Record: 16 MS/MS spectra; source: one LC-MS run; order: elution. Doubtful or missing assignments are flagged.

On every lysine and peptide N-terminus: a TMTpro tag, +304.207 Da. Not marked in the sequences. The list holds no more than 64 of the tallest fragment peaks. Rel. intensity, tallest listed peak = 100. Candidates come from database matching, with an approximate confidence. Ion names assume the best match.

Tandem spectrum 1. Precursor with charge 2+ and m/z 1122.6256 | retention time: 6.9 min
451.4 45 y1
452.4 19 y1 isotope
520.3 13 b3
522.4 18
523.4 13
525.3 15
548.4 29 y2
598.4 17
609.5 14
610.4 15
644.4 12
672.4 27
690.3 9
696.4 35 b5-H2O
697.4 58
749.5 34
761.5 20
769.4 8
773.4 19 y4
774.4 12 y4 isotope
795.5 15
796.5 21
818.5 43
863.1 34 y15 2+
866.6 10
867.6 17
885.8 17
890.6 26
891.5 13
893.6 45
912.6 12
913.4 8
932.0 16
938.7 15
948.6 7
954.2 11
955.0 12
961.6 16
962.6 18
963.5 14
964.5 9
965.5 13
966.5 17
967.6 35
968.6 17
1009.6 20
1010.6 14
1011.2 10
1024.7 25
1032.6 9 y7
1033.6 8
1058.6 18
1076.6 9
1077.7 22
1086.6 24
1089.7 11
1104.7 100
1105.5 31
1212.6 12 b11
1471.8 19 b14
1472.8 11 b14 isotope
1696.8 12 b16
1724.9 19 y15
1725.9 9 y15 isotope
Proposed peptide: SGAPPPSGSAVSTAPQPK 50%

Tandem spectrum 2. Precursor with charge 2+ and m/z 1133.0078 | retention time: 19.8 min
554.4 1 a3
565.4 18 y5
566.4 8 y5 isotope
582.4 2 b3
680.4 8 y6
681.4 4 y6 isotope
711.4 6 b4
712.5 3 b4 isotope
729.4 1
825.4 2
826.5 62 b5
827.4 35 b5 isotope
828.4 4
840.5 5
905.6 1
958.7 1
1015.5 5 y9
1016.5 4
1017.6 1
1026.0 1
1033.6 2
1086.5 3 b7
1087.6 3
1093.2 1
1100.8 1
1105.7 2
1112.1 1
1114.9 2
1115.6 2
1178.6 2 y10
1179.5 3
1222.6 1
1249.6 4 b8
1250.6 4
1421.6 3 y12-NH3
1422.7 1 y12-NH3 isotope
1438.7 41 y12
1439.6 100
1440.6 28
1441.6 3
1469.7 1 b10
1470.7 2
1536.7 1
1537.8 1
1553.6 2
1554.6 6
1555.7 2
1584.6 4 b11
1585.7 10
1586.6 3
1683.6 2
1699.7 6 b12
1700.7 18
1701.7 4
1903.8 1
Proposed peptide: GGYEDPYYGYDDGYAVR selected as M+1 99%
Modified residues: only the fixed ones
Monoisotopic mass: 2263.0030 Da
Share of listed intensity explained: 49%
Order taken from the database: G1-Y3, P6-Y7, G9-Y10, G13-R17

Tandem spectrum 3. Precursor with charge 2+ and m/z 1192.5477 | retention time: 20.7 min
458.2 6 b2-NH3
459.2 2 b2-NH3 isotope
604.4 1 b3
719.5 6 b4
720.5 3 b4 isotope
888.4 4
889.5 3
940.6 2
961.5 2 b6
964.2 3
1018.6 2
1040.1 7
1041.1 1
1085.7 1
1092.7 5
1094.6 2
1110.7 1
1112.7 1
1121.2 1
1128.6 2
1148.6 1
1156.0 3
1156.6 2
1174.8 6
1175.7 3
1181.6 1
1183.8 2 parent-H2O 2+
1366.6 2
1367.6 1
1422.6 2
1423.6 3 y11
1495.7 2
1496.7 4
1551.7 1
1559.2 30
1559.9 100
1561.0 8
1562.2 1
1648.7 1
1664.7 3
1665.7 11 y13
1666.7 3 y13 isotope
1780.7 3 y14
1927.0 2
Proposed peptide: GLEDNQGGQYESWN[Deamidated]YYR 60% or GLEDNQGGQ[Deamidated]YESWNYYR 30%

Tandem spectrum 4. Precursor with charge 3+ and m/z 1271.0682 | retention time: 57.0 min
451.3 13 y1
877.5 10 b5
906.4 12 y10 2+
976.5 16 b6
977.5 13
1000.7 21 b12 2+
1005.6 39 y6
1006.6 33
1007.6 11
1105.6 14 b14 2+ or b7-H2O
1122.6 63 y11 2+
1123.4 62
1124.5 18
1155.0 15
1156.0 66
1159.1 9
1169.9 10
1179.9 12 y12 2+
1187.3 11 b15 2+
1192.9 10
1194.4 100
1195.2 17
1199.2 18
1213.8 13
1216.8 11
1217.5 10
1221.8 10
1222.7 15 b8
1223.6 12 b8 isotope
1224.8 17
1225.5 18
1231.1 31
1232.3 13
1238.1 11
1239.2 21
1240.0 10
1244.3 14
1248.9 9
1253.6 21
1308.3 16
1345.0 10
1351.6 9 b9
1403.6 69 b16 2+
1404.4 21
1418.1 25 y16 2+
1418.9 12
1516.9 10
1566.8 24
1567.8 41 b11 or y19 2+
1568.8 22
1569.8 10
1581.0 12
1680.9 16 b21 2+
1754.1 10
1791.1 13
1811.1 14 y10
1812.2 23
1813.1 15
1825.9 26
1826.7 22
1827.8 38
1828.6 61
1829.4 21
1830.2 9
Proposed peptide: NEESLVFVQ[Deamidated]TDKPIYKPEQTVK selected as M+1 50% or N[Deamidated]EESLVFVQTDKPIYKPEQTVK selected as M+1 35%

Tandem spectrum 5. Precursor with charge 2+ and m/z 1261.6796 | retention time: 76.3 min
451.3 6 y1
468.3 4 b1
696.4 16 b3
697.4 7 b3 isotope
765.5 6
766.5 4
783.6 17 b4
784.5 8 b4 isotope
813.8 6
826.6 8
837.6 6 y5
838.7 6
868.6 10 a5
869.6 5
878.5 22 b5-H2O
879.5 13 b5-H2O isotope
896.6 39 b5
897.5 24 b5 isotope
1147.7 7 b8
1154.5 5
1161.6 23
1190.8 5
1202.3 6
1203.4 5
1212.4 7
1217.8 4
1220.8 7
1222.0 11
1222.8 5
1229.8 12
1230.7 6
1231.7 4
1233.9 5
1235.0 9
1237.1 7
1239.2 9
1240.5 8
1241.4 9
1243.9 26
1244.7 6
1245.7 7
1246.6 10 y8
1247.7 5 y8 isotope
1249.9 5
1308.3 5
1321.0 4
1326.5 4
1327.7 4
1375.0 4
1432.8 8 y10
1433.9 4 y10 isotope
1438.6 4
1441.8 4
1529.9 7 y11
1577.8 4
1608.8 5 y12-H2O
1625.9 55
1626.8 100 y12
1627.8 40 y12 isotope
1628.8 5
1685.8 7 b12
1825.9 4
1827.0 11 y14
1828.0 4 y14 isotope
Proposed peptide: YLDSIPPGQ[Deamidated]YMDSSLVK 50% or YLDSIPPGQYMDSSLVK selected as M+1 40%
A deamidated peptide is hard to tell from a heavier isotope of the unmodified one.

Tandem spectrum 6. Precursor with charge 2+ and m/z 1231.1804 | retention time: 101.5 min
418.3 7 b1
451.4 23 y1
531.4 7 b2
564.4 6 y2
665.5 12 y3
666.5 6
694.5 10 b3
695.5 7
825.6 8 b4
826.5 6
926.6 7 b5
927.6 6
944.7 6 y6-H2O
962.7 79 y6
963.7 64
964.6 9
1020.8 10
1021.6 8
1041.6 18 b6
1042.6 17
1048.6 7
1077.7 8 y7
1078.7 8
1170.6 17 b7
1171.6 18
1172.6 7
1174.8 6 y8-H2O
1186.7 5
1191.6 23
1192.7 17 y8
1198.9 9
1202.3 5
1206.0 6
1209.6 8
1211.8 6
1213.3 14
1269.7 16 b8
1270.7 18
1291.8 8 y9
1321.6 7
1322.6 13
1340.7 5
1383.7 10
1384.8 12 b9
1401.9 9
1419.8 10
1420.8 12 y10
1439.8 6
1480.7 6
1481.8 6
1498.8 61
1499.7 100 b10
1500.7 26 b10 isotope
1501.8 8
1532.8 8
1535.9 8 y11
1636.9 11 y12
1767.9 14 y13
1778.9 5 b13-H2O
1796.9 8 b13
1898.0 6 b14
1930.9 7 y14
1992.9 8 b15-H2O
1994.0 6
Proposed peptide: ILYMTDEVN[Deamidated]DPSLTIK 90%
Modified residues: deamidation on N9
Monoisotopic mass: 2460.3319 Da
Mass error: +5.8 ppm
Share of listed intensity explained: 53%
Order taken from the database: P11-L13

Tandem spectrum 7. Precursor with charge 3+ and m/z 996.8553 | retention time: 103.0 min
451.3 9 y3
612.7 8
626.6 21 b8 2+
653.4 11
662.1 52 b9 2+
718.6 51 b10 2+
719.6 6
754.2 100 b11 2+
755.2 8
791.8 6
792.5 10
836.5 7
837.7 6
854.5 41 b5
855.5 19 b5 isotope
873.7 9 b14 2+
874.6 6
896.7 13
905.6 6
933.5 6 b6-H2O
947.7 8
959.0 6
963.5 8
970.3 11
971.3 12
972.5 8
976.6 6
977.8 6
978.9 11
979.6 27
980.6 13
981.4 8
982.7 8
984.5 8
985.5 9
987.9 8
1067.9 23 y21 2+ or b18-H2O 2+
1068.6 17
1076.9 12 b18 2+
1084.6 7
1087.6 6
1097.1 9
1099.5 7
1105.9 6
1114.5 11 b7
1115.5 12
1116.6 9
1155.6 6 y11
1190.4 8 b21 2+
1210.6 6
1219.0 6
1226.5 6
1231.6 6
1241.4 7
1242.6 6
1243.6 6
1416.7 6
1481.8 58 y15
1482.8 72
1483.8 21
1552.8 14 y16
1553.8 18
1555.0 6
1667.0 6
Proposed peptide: VYTADPYHALAPAASYGVGAVASLYR selected as M+1 90%
Modified residues: only the fixed ones
Monoisotopic mass: 2986.5513 Da
Share of listed intensity explained: 48%
Order taken from the database: V1-D5, P6-Y7, P12-A14, Y16-V18, G19-V21, A22-S23, L24-R26

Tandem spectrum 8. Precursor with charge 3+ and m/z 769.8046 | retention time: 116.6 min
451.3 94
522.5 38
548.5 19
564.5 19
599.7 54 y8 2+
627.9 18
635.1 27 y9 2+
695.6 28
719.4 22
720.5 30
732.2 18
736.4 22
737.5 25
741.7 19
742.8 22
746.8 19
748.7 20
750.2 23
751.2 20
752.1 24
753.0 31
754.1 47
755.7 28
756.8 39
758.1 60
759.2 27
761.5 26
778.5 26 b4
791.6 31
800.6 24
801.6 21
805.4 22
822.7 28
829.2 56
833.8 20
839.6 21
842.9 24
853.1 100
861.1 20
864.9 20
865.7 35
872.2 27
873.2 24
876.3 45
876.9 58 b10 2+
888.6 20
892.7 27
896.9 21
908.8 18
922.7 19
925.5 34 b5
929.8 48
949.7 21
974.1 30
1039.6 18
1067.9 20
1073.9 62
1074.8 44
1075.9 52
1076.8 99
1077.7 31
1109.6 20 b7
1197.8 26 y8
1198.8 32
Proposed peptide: NVMEFLAPLKPVAIR selected as M+1 35% or LHDLLGPHMLRRLK 5%
More than one sequence is compatible with the scan.

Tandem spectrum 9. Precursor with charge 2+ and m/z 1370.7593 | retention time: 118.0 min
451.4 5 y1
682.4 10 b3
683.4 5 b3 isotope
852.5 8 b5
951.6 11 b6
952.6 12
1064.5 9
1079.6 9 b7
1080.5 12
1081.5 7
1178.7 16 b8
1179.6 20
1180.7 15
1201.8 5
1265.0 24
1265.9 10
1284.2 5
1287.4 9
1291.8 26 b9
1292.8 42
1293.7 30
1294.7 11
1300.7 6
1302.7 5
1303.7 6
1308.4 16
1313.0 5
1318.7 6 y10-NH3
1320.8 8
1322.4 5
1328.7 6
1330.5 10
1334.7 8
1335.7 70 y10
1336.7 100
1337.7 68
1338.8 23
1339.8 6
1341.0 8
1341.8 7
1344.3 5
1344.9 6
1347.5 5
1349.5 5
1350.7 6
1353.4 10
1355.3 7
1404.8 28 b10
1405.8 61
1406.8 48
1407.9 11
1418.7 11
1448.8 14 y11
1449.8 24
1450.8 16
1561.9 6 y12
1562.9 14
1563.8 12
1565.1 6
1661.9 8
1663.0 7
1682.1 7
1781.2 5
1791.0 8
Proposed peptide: DFDGLVQVIIPQDESAASVK selected as M+1 85%
Modified residues: only the fixed ones
Monoisotopic mass: 2738.4988 Da
Share of listed intensity explained: 21%
Order taken from the database: D1-D3, G4-L5, P11-V19

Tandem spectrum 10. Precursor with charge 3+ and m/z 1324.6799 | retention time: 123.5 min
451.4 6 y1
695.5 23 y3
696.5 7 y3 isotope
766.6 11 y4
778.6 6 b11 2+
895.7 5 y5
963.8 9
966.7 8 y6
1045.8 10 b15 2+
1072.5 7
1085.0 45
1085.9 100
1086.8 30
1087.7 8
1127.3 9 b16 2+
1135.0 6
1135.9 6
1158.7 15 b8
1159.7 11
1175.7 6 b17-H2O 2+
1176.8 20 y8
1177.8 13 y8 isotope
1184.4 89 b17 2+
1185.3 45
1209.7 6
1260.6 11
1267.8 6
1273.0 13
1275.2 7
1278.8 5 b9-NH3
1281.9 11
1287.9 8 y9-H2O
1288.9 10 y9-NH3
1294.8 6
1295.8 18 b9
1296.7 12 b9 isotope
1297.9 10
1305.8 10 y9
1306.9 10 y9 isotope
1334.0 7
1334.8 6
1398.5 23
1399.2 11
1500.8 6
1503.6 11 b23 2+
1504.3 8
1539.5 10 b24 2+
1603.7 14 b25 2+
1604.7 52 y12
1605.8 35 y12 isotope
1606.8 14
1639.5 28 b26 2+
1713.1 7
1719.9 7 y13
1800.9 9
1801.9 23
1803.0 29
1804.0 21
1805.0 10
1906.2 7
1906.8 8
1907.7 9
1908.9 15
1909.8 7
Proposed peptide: IEVEQALAHPYLEQ[Deamidated]YYDPSDEPIAEAPFK 85%
Modified residues: deamidation on Q14
Monoisotopic mass: 3971.0014 Da
Mass error: +4.2 ppm
Share of listed intensity explained: 45%
Order taken from the database: I1-A8, P10-Y11, L12-Y15, P18-D20, P22-I23, P27-F28

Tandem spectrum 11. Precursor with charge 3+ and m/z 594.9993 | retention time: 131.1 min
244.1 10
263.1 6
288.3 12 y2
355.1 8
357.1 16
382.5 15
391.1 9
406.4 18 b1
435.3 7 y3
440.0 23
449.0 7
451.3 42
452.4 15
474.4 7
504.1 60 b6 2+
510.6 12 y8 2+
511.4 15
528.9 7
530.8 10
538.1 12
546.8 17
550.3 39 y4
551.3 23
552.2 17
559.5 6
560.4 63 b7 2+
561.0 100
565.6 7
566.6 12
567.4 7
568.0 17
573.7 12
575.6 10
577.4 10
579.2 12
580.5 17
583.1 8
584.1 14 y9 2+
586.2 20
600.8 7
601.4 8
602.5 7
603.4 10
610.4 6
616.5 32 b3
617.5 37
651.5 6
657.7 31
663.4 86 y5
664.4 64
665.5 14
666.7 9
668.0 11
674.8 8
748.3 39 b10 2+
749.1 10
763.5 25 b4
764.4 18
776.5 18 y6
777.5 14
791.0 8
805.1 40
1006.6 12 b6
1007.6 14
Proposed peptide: TPLFDQIIDM[Oxidation]LR selected as M+1 55% or TPLFDQ[Deamidated]IIDM[Oxidation]LR 40%
A deamidated peptide is hard to tell from a heavier isotope of the unmodified one.

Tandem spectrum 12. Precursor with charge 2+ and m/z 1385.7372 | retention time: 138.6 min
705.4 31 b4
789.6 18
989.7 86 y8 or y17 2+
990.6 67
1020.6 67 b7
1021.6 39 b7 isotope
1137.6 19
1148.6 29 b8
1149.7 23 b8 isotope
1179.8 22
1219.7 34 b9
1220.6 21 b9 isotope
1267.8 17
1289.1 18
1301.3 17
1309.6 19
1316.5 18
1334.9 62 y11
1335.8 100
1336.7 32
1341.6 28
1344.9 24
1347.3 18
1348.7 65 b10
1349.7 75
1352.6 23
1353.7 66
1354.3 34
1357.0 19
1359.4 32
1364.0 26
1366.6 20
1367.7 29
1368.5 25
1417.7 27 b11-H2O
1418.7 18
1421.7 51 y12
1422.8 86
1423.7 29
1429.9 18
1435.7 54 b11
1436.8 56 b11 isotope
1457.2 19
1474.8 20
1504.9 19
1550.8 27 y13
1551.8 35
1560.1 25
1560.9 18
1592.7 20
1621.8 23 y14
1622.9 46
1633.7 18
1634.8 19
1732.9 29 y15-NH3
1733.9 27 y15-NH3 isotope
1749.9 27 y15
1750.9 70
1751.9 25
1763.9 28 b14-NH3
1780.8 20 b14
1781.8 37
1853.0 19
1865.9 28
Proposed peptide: SLAESLDQAESPTFPYLNTLLR selected as M+1 55% or SLAESLDQAESPTFPYLN[Deamidated]TLLR 30%
A deamidated peptide is hard to tell from a heavier isotope of the unmodified one.

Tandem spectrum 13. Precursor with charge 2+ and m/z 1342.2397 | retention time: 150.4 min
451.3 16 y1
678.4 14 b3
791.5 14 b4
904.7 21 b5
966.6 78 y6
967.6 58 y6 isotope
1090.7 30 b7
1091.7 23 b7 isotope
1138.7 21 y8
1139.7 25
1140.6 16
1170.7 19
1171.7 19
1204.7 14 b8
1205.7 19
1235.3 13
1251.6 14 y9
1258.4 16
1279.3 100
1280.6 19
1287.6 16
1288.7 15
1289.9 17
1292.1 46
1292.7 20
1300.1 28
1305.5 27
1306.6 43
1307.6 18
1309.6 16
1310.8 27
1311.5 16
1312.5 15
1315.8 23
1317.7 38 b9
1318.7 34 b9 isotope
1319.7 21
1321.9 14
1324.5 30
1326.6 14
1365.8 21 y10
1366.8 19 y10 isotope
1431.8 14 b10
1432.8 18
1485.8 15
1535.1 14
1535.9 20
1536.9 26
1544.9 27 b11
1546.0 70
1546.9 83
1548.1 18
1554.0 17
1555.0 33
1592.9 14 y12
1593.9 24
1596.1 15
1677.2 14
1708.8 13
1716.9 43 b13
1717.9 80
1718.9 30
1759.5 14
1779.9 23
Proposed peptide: MIELLADNINLGDPSSMLK selected as M+1 60% or MIELLADN[Deamidated]INLGDPSSMLK 20% or MIELLADNIN[Deamidated]LGDPSSMLK 15%
A deamidated peptide is hard to tell from a heavier isotope of the unmodified one.

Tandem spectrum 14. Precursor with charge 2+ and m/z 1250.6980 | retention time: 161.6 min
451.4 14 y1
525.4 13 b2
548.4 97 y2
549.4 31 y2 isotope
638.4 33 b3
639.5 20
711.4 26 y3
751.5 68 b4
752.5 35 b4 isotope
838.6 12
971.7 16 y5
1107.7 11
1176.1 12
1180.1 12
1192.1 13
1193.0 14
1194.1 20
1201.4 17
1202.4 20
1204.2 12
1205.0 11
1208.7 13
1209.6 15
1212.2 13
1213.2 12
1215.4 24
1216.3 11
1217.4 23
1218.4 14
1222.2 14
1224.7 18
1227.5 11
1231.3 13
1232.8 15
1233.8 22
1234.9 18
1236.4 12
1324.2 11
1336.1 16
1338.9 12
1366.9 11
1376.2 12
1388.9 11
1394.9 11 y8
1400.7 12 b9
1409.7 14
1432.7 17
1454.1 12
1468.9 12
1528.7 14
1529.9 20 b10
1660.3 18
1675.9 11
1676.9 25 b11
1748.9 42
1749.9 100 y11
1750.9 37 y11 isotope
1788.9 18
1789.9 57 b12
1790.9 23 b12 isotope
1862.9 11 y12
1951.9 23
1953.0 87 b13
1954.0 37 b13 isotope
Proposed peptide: YGLIPEEFFQ[Deamidated]FLYPK 50% or YGLIPEEFFQFLYPK selected as M+1 40%
A deamidated peptide is hard to tell from a heavier isotope of the unmodified one.

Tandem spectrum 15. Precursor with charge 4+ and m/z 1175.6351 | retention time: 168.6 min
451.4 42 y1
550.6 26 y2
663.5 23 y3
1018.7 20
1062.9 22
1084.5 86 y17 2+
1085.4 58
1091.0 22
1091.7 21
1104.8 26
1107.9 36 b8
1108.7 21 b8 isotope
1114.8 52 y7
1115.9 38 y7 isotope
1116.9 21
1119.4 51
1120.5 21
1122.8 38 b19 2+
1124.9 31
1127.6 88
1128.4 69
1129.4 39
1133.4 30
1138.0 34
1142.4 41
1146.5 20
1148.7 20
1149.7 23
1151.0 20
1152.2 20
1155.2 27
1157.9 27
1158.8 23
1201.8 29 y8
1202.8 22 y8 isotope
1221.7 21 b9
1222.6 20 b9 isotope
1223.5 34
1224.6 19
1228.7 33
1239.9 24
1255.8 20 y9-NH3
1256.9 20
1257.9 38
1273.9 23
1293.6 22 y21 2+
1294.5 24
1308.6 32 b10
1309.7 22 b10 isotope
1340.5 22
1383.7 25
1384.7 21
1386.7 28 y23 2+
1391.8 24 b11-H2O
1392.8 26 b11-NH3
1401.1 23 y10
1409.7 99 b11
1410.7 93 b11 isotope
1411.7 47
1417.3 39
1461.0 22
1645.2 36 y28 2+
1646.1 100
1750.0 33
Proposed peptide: SLLSTGDENSTPGDTFGEMVTSPLTQLTLQASPLQILVK selected as M+2 65% or SLLSTGDENSTPGDTFGEMVTSPLTQLTLQASPLQ[Deamidated]ILVK selected as M+1 20%
A deamidated peptide is hard to tell from a heavier isotope of the unmodified one.

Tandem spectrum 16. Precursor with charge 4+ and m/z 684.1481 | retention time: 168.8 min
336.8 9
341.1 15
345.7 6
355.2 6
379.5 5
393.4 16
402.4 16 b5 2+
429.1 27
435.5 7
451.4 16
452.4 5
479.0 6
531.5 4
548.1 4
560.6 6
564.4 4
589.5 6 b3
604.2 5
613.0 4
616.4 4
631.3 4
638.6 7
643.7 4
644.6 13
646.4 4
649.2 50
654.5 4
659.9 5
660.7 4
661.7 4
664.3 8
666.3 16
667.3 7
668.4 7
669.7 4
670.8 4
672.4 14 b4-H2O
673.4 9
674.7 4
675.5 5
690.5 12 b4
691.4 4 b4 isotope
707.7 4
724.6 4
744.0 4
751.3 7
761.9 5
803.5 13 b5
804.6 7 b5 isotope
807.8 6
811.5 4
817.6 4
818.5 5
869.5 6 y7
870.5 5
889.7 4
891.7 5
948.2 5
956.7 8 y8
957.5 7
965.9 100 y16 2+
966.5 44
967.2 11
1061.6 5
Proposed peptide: GLNTIPLFVQLLYSPIENIQR selected as M+1 75% or GLNTIPLFVQLLYSPIEN[Deamidated]IQR 10%
A deamidated peptide is hard to tell from a heavier isotope of the unmodified one.

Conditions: The sample under study is from Homo sapiens. Trypsin digestion with RapiGest, TMTpro 16plex labelling, C18 SPE, Accucore150 column 180 min gradient, Orbitrap Fusion Lumos, MS3 TMT with real-time search. Conditions of this sample: strain: HEK293T; material: cultured cells; extract: AHA-labelled newly synthesized proteins, streptavidin enrichment. Protease used: trypsin. Acquisition details: instrument Orbitrap Fusion Lumos, fragmentation CID. Fragment tolerance: 0.5 m/z.